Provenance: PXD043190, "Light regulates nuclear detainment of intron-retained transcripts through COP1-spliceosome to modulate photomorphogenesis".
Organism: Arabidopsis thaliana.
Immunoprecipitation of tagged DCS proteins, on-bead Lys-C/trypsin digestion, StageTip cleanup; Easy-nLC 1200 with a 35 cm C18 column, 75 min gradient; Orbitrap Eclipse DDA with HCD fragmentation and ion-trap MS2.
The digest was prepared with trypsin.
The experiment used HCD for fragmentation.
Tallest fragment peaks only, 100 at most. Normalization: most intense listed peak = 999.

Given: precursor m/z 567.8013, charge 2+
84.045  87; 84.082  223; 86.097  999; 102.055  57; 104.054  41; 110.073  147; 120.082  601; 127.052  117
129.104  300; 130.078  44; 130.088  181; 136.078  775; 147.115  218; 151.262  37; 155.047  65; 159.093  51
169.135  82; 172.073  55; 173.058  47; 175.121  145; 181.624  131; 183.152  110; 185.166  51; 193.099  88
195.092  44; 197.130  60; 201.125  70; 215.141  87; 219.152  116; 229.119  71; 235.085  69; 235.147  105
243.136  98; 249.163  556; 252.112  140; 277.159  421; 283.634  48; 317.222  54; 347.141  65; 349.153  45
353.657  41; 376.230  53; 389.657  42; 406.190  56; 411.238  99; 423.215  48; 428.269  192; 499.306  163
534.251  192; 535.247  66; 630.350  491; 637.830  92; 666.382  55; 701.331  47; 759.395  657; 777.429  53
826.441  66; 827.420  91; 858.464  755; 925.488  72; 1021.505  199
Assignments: 175.12 y1 | 428.27 y4 | 499.31 y5 | 630.35 y6 | 759.40 y7 | 858.46 y8 | 277.16 b2 | 376.23 b3 | 411.24 y4-NH3 | 249.16 a2 | 84.05 immonium E-H2O | 86.10 immonium L/I | 102.06 immonium E | 104.05 immonium M | 136.08 immonium Y
Plausible peptides:
* IYVEMAPGVR (confidence 99%)
Monoisotopic mass: 1133.5903 Da | Intensity explained: 54% | Cleavages seen: 6 of 9 | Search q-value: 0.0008 | Measured neutral mass: 1133.588 Da | Termini: one end was not made by the enzyme | Stretches of unproven order: I1-Y2, P7-V9